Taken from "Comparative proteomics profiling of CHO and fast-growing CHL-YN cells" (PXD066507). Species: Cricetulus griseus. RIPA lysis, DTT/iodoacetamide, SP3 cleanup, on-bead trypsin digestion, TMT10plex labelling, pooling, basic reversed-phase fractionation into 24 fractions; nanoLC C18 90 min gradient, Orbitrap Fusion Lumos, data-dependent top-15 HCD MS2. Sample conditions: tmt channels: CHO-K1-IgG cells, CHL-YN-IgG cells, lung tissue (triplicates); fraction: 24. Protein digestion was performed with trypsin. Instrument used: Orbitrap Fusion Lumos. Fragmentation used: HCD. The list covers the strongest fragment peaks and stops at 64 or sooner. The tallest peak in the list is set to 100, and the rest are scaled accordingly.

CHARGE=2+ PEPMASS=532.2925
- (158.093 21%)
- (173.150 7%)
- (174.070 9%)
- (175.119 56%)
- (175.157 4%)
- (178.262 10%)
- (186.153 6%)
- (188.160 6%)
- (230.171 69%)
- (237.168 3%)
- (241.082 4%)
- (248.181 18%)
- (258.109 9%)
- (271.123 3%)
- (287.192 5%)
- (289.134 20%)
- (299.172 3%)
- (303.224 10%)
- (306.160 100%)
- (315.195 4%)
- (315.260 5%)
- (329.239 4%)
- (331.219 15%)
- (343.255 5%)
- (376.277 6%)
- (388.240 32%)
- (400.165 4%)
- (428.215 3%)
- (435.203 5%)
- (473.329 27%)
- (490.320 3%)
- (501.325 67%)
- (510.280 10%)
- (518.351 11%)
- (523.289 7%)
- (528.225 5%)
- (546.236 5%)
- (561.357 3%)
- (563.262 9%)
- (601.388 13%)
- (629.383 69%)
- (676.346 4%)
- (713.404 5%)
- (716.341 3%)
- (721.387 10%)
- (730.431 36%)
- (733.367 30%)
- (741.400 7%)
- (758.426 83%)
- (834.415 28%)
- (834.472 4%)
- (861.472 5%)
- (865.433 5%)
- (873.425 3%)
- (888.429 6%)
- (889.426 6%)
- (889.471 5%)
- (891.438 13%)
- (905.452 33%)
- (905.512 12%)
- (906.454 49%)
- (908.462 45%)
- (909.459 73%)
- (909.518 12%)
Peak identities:
* 306.160 = y2
* 758.426 = b5
* 230.171 = intact tag
* 629.383 = b4
* 501.325 = b3
* 175.119 = y1
* 730.431 = a5
* 388.240 = b2
* 733.367 = y6
* 473.329 = a3
* 158.093 = y1-NH3
* 289.134 = y2-NH3
* 331.219 = b1
* 601.388 = a4
* 303.224 = a1
* 563.262 = y4
* 258.109 = int(QE)
* 523.289 = parent-H2O++
* 741.400 = b5-NH3
* 889.471 = b6
* 546.236 = y4-NH3
* 861.472 = a6
* 435.203 = y3
* 676.346 = y5
* 299.172 = int(GIQ)
* 428.215 = int(GIQE)
* 716.341 = y6-NH3
ID: (+229.16)-TGIQEMR
Assignment confidence: 0.99
Theoretical neutral mass: 1062.5695 Da
Mass error: +0.9 ppm
Bonds covered: 6 of 6
Measured neutral mass: 1062.570 Da
Order not fixed by the main ion series: none